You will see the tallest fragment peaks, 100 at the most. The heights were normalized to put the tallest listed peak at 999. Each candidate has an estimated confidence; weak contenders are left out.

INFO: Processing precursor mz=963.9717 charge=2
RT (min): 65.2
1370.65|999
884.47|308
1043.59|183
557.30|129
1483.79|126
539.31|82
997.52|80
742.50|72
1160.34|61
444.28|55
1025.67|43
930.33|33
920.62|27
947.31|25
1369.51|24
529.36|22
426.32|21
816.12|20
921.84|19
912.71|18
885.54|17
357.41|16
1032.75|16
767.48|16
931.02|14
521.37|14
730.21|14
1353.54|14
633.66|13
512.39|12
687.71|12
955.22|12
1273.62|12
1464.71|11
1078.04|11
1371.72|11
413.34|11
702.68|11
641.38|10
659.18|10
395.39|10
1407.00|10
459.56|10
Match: AGDTVIPLYIPQC[Carbamidomethyl]GEC[Carbamidomethyl]K[Label:13C(6)] 0.90
Modified residues: carbamidomethylation on C13, carbamidomethylation on C16 and a heavy SILAC label on K17
Formula: C77[13C]6H133N21O27S2
Cleavages seen: 5 of 16
Protein match: Alcohol dehydrogenase class-3 (Adh5, P28474)
Position in protein: 85-101
Species: Mus musculus
Observed mass: 1925.929 Da
Stretches of unproven order: A1-V5, P7-L8, P11-K17
Annotated peaks:
426.32 → b5-H2O
444.28 → b5
529.36 → a6
539.31 → b6-H2O
557.30 → b6
742.50 → y12++
767.48 → b8
884.47 → y7
885.54 → y7 13C
930.33 → b9
997.52 → y8
1025.67 → b10-H2O
1043.59 → b10
1370.65 → y11
1371.72 → y11 13C
1483.79 → y12

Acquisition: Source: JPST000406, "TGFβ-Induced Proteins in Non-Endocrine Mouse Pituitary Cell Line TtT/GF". The sample analysed here came from Mus musculus. Experimental condition: strain: TtT/GF; material: cultured cells; silac mix: vehicle (light) and SB431542 TGFβ receptor I inhibitor (heavy); fraction: fraction 4. The proteins underwent trypsin digestion. Spectrometer: LTQ Orbitrap. Fragment masses are of low resolution, good to about 0.5 m/z.